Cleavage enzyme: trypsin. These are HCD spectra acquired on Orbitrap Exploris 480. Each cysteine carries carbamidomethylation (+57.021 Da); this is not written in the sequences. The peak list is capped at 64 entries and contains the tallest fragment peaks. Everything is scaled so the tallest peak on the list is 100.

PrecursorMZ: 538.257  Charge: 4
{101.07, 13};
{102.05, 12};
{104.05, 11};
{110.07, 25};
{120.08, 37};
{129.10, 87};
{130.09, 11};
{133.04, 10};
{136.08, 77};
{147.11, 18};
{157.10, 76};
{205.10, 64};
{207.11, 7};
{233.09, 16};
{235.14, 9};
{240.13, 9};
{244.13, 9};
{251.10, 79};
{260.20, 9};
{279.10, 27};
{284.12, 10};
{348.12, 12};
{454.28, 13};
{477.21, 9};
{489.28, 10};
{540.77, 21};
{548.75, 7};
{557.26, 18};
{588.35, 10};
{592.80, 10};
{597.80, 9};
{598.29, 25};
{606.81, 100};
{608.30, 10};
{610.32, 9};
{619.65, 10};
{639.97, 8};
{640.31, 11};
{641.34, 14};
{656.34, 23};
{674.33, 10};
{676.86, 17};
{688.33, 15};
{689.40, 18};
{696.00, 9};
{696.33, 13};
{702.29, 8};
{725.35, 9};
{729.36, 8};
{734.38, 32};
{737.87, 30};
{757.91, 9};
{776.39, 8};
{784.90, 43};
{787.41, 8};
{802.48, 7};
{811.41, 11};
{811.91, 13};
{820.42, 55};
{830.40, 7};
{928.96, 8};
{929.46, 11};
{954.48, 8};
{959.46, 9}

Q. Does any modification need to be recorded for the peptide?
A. No reportable modification.

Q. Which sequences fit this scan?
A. TMDYATDAAQKTKDYATQK, 99%

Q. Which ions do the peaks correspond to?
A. 129.10 [y(1)-H2O], 136.08 [imm. Y], 205.10 [a(2)], 820.42 [y(15)²⁺], 784.90 [y(14)²⁺], 734.38 [y(13)²⁺], 147.11 [y(1)], 676.86 [y(12)²⁺], 233.09 [b(2)], 641.34 [y(11)²⁺], 811.91 [y(15)-H2O²⁺ isotope], 101.07 [imm. Q], 348.12 [b(3)], 130.09 [y(1)-NH3], 640.31 [y(17)³⁺ isotope], 104.05 [imm. M], 811.41 [y(15)-H2O²⁺], 959.46 [y(17)²⁺], 725.35 [y(6)], 610.32 [y(5)], 954.48 [y(8)], 639.97 [y(17)³⁺]